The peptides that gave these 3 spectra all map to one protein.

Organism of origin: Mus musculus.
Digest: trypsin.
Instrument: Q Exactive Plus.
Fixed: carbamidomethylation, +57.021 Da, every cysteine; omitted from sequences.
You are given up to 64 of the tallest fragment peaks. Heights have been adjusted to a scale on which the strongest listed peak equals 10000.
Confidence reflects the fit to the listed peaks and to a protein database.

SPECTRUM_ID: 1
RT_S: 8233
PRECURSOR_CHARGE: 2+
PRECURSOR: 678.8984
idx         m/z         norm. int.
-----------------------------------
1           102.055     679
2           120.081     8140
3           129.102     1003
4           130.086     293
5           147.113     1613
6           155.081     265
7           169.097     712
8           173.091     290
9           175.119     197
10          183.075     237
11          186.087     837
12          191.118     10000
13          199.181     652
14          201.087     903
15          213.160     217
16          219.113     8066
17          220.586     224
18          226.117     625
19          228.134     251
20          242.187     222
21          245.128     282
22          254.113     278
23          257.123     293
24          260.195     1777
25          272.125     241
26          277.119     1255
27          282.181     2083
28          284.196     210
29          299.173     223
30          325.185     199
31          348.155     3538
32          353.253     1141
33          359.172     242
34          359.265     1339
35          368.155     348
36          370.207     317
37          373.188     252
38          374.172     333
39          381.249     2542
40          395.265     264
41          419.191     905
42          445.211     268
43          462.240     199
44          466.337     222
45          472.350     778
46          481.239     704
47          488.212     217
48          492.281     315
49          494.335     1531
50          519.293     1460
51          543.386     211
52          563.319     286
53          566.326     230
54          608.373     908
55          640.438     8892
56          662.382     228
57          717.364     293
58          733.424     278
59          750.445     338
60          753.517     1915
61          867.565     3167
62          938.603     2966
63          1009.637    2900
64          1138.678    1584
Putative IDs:
#1 AFEAANLPALVLK	firm
Labelled peaks: a2 191.118, y6 640.438, immonium F 120.081, b2 219.113, b3 348.155, y8 867.565, y9 938.603, y10 1009.637, int PALV 381.249, int LPA 282.181, y7 753.517, y2 260.195, y1 147.113, y11 1138.678, int PALVL 494.335, y3 359.265, int FE 277.119, y1-H2O 129.102, b4 419.191, int EA 201.087, int AN 186.087, y4 472.350, int PA 169.097, immonium E 102.055, int AANL 370.207, y1-NH3 130.086, int AAN 257.123, int EA-CO 173.091, int EAA-H2O 254.113, int LPAL 395.265, int NL 228.134, int EAA 272.125, int EA-H2O 183.075, int ANL 299.173, y2-H2O 242.187, int LV 213.160, y5 543.386, int ALV 284.196, int NLP 325.185

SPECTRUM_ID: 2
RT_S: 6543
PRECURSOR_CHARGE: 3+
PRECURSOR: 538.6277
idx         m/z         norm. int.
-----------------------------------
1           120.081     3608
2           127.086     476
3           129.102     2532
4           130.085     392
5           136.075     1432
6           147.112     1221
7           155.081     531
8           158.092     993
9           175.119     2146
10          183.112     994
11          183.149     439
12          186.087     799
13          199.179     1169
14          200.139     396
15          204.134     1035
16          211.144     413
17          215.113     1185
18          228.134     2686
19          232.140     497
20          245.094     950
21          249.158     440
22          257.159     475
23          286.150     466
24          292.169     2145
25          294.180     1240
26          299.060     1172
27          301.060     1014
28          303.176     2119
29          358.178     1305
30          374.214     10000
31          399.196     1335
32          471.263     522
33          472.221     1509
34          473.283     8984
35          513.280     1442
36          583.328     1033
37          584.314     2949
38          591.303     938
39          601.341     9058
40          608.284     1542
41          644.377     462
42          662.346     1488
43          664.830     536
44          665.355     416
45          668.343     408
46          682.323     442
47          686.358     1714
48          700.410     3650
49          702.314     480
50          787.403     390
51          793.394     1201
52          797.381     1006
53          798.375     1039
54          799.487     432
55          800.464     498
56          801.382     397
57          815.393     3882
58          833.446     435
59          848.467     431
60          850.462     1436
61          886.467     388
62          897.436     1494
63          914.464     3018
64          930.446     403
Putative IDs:
#1 LPM(ox)LNTEVVQVAAGR	firm
Labelled peaks: y4 374.214, y6 601.341, y5 473.283, b7 815.393, y7 700.410, b8 914.464, y6-NH3 584.314, int LN 228.134, y1 175.119, y3 303.176, b6 686.358, int PM(ox)LN 472.221, b8-NH3 897.436, b8-CH4SO 850.462, b3 358.178, b3-CH4SO 294.180, y2-NH3 215.113, b7-NH3 798.375, b7-H2O 797.381, y1-NH3 158.092, int PM(ox) 245.094, b4 471.263, y2 232.140, int PM(ox)LNTE 702.314, y3-NH3 286.150, a2 183.149, b2 211.144, b6-H2O 668.343, int LN-CO 200.139, a7 787.403, a8 886.467

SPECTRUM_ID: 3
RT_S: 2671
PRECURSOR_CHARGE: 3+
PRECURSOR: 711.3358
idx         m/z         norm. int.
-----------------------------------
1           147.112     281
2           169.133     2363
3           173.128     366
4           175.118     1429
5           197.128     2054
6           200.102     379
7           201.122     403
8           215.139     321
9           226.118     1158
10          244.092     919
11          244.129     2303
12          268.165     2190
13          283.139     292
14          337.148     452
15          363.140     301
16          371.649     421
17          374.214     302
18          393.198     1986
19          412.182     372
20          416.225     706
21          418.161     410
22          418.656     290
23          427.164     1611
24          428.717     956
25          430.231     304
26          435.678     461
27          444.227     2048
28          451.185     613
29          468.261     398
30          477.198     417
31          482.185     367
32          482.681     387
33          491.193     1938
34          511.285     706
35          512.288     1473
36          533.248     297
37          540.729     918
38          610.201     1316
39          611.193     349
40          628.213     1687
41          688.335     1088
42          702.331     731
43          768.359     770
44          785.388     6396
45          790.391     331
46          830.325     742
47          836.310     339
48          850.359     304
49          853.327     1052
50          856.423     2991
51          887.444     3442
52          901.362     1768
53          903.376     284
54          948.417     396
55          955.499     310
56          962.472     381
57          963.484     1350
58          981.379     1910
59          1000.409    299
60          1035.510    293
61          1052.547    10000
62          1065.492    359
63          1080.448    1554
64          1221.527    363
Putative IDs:
#1 ESHNCPQQVPVAPGQEAQR	firm
Labelled peaks: y10 1052.547, y7 785.388, y8 856.423, int VP-CO 169.133, int PVA 268.165, int VP 197.128, y7++ 393.198, b8++ 491.193, b8 981.379, b5 628.213, b7++ 427.164, b9 1080.448, y1 175.118, b5-H2O 610.201, int PQ 226.118, y6 688.335, b7 853.327, y8++ 428.717, b9++ 540.729, y7-NH3 768.359, b7-H2O++ 418.161, b8-NH3++ 482.681, int AQ 200.102, int PGQE 412.182, b8-H2O++ 482.185, b5-NH3 611.193, y9 955.499, y3 374.214, b6++ 363.140, y10-NH3 1035.510, int PGQ 283.139, b7-NH3++ 418.656

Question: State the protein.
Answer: Serine/threonine-protein kinase Nek8 (Nek8, Q91ZR4).

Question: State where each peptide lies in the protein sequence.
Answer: AFEAANLPALVLK (202-214), LPMLNTEVVQVAAGR (333-347), ESHNCPQQVPVAPGQEAQR (487-505).

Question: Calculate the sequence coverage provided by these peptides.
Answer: 47 of 698 residues, which is 7%.